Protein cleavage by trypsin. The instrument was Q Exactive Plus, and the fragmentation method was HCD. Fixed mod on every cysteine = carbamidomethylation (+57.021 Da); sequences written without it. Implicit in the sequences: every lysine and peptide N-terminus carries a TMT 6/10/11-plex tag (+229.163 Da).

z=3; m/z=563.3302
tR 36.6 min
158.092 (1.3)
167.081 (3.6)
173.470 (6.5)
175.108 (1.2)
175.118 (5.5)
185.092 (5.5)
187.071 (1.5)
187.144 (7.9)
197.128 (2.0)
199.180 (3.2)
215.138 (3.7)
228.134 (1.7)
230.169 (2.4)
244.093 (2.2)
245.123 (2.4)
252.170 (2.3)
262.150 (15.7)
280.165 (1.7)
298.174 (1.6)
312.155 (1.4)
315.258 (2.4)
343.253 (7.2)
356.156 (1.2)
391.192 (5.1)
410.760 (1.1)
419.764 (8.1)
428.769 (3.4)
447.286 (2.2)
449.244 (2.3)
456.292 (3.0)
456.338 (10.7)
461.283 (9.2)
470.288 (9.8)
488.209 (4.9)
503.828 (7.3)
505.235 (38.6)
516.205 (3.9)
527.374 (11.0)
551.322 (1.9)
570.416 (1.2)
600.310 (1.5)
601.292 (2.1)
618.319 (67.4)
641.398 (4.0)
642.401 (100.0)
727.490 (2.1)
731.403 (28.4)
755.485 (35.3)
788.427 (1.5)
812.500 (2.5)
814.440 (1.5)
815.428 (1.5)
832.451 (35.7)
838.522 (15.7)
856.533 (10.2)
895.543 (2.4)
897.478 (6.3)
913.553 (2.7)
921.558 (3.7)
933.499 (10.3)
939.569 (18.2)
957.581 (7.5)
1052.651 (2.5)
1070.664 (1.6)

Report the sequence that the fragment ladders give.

Precursor m/z = 563.3302, charge = 3+, neutral mass = 1686.969 Da.

The y series is read from the C-terminus and starts from water plus a proton (19.018):
y1 175.118: +156.100 = R
y2 262.150: +87.032 = S
y3 391.192: +129.042 = E
y4 505.235: +114.043 = N
y5 618.319: +113.084 = L/I
y6 731.403: +113.084 = L/I
y7 832.451: +101.048 = T
y8 933.499: +101.048 = T
Spacing between the final y ion and MH+: 754.48 = a gap, not read here

Take a proton (1.007) as the start and read the b series from the N-terminus:
b1 343.253: +342.246 = L/I with the terminal +229.16
b2 456.338: +113.085 = L/I
b3 527.374: +71.036 = A
b4 642.401: +115.027 = D
b5 755.485: +113.084 = L/I
b6 856.533: +101.048 = T
b7 957.581: +101.048 = T
b8 1070.664: +113.083 = L/I

So the match is IIADLTTLINESR, and its mass works out to 1686.972 Da. Caveat: nothing in these steps tells L from I.

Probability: 0.99
Peak labels: 175.118 y1, 262.150 y2, 391.192 y3, 505.235 y4, 618.319 y5, 731.403 y6, 832.451 y7, 933.499 y8, 449.244 y12+++, 343.253 b1, 456.338 b2, 527.374 b3, 642.401 b4, 755.485 b5, 856.533 b6, 957.581 b7, 1070.664 b8, 158.092 y1-NH3, 245.123 y2-NH3, 488.209 y4-NH3, 600.310 y5-H2O, 601.292 y5-NH3, 814.440 y7-H2O, 815.428 y7-NH3, 838.522 b6-H2O, 939.569 b7-H2O, 1052.651 b8-H2O, 315.258 a1, 727.490 a5, 187.071 AD internal, 187.144 LT-CO internal, 197.128 LT-H2O internal, 215.138 LT internal, 228.134 IN internal, 244.093 NE internal, 230.169 intact tag